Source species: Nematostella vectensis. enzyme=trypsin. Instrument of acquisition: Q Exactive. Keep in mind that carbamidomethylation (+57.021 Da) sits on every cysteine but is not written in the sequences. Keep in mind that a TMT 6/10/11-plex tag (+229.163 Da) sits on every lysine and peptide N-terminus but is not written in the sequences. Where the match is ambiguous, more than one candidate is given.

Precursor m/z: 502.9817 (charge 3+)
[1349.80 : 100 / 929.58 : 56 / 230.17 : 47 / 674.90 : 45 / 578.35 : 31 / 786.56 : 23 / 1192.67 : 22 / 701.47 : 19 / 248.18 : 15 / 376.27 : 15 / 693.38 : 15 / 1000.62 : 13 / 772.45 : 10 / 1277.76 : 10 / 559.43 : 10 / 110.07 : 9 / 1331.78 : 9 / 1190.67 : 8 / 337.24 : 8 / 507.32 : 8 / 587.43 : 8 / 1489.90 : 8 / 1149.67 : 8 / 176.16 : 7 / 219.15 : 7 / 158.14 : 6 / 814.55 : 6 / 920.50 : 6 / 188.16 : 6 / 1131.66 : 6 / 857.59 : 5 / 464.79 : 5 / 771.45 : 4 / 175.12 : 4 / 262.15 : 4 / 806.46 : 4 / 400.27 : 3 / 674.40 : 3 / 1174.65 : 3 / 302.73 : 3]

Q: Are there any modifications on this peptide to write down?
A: Nope.

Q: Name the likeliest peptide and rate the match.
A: KNIDAMK, 99%

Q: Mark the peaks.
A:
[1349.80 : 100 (?) / 929.58 : 56 (b4) / 230.17 : 47 (whole tag) / 674.90 : 45 (?) / 578.35 : 31 (y3) / 786.56 : 23 (a3) / 1192.67 : 22 (?) / 701.47 : 19 (b2) / 248.18 : 15 (?) / 376.27 : 15 (y1) / 693.38 : 15 (y4) / 1000.62 : 13 (b5) / 772.45 : 10 (?) / 1277.76 : 10 (?) / 559.43 : 10 (a1) / 110.07 : 9 (?) / 1331.78 : 9 (?) / 1190.67 : 8 (?) / 337.24 : 8 (?) / 507.32 : 8 (y2) / 587.43 : 8 (b1) / 1489.90 : 8 (?) / 1149.67 : 8 (?) / 176.16 : 7 (?) / 219.15 : 7 (?) / 158.14 : 6 (?) / 814.55 : 6 (b3) / 920.50 : 6 (y6) / 188.16 : 6 (?) / 1131.66 : 6 (b6) / 857.59 : 5 (?) / 464.79 : 5 (?) / 771.45 : 4 (?) / 175.12 : 4 (?) / 262.15 : 4 (?) / 806.46 : 4 (y5) / 400.27 : 3 (?) / 674.40 : 3 (?) / 1174.65 : 3 (?) / 302.73 : 3 (?)]

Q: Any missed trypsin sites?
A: 1, on the C-terminal side of K1.

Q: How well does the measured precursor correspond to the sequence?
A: The calculated m/z is 502.9809, so the error is +1.6 ppm.

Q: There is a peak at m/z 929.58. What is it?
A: The ion b4 accounts for m/z 929.58: the first 4 residues (KNID), charge 1+.